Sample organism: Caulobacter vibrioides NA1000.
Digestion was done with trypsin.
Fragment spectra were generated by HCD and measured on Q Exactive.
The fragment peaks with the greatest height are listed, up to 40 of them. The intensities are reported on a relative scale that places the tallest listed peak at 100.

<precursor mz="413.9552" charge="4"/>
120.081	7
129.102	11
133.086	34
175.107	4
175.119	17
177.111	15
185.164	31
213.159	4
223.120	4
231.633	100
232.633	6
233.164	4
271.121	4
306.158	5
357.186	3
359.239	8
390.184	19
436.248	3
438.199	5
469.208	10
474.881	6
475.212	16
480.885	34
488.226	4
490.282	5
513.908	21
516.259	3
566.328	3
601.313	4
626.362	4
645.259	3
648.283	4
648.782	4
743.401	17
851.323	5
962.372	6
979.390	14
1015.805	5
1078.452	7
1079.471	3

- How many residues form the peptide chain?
  The peptide has 13 residues.

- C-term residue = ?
  The residue is arginine (R).

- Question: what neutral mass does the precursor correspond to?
  Result 1651.792 Da; calc: (m/z − 1.00728) × 4.

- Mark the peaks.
  imm(F)	120.081
y1	175.119
a2	185.164
b2	213.159
y3-17^2+	223.120
y3^2+	231.633
y6^2+	390.184
y10^3+	438.199
y11^3+	480.885
y12^3+	513.908
y10-17^2+	648.283
y10-17^2+ iso1	648.782

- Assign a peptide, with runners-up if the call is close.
  LVQFDRDMADMRR (prob. 99%)

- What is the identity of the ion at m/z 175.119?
  What appears at m/z 175.119 is y1, namely the last residue (R), charge 1+.

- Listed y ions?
  y1, y3, y6, y10, y11 and y12.

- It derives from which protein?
  Poly(3-hydroxyalkanoate) depolymerase (CCNA_00250, A0A0H3C4T8), residues 89 to 101.